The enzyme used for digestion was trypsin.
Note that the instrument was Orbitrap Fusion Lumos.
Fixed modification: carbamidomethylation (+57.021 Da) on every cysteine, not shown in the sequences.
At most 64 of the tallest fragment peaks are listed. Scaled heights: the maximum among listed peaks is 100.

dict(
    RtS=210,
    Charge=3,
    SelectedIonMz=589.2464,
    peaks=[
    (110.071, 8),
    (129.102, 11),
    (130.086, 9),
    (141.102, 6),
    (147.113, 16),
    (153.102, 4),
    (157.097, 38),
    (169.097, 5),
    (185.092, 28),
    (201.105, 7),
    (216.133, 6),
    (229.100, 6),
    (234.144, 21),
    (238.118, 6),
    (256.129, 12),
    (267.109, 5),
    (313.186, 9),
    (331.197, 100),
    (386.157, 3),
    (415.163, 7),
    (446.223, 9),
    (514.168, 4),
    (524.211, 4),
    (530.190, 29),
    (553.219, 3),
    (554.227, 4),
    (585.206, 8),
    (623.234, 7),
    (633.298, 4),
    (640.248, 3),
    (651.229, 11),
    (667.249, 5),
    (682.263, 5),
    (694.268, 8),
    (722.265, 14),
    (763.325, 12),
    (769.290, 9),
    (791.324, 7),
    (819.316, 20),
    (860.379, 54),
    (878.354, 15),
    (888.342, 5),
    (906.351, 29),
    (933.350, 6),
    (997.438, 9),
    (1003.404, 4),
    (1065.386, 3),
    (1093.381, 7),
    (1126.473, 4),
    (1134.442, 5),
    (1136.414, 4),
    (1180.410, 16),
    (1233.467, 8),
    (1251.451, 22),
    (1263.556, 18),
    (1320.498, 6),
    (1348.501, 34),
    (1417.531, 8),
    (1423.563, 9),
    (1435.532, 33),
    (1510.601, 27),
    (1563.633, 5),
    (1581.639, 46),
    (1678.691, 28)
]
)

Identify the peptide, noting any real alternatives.
SPASCHEHPMADDPSK
Estimated confidence: 0.99

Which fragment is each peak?
110.071: immonium H; 129.102: y1-H2O; 130.086: y1-NH3; 141.102: internal PA-CO; 147.113: y1; 157.097: a2; 169.097: internal PA; 185.092: b2; 201.105: internal PM-CO; 216.133: y2-H2O; 229.100: internal PM; 234.144: y2; 238.118: b3-H2O; 256.129: b3; 267.109: internal HE; 313.186: y3-H2O; 331.197: y3; 415.163: internal PMAD; 446.223: y4; 514.168: internal SCHE; 530.190: internal PMADD; 553.219: internal PASCH; 640.248: b6; 682.263: internal PASCHE; 763.325: y7; 769.290: b7; 791.324: y14^2; 860.379: y8; 878.354: a8; 888.342: b8-H2O; 906.351: b8; 997.438: y9; 1003.404: b9; 1126.473: y10; 1134.442: b10; 1320.498: b12; 1417.531: b13-H2O; 1423.563: y12; 1435.532: b13; 1510.601: y13; 1563.633: y14-H2O; 1581.639: y14; 1678.691: y15

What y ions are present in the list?
y1, y2, y3, y4, y7, y8, y9, y10, y12, y13, y14 and y15.

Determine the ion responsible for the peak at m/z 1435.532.
m/z 1435.532 is labelled b13, which refers to the first 13 residues (SPASCHEHPMADD), charge 1+.